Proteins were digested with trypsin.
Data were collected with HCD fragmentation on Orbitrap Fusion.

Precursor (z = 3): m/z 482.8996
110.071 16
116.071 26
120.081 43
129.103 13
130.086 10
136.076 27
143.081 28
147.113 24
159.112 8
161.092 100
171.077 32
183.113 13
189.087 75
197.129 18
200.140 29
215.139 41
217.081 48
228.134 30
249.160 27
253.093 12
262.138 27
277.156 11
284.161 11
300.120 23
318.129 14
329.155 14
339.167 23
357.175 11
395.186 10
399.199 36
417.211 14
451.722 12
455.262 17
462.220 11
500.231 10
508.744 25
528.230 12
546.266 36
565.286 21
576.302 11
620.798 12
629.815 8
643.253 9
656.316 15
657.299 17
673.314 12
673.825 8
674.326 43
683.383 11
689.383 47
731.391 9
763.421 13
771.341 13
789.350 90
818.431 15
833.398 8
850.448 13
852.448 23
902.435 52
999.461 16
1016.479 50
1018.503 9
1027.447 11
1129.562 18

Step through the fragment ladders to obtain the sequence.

Precursor m/z 482.8996 at 3+ works out to 1445.677 Da neutral mass.

Start at 19.018 (water plus a proton) and follow the y series from the C-terminus:
y1 147.113: +128.095 = K
y2 262.138: +115.025 = D
y3 399.199: +137.061 = H
y4 546.266: +147.067 = F
y5 674.326: +128.060 = Q
y6 789.350: +115.024 = D
y7 902.435: +113.085 = L/I
y8 1016.479: +114.044 = N
y9 1129.562: +113.083 = L/I
Subtracting the last y ion from MH+: 317.12 = tentatively M + W, order unknown

For the b series, read from the N-terminus and start from a proton (1.007):
b2 189.087: +188.080 = tentatively G + M, or S + T, order unknown
b3 318.129: +129.042 = E

These steps get as far as <gap 188.080>ELNLDQFHDK, leaving the gaps open. Read L as L or I.

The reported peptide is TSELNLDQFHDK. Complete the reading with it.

Gap 188.080 -> TS (188.080)
Total: 1445.679 Da calculated, 1445.677 Da from the precursor.

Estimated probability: 99%
Annotated peaks: imm H 110.071; imm F 120.081; y1-H2O 129.103; y1-NH3 130.086; y1 147.113; a2 161.092; b2-H2O 171.077; b2 189.087; internal-LN-CO 200.140; internal-SE 217.081; internal-LN 228.134; internal-HD 253.093; y2 262.138; b3-H2O 300.120; b3 318.129; y5-NH3++ 329.155; internal-ELN-H2O 339.167; internal-ELN 357.175; y3 399.199; y7++ 451.722; y8-NH3++ 500.231; y8++ 508.744; b5-NH3 528.230; y4 546.266; y9++ 565.286; y10-H2O++ 620.798; y5-H2O 656.316; y5-NH3 657.299; y5 674.326; y6-H2O 771.341; y6 789.350; y7 902.435; y8-NH3 999.461; y8 1016.479; y9 1129.562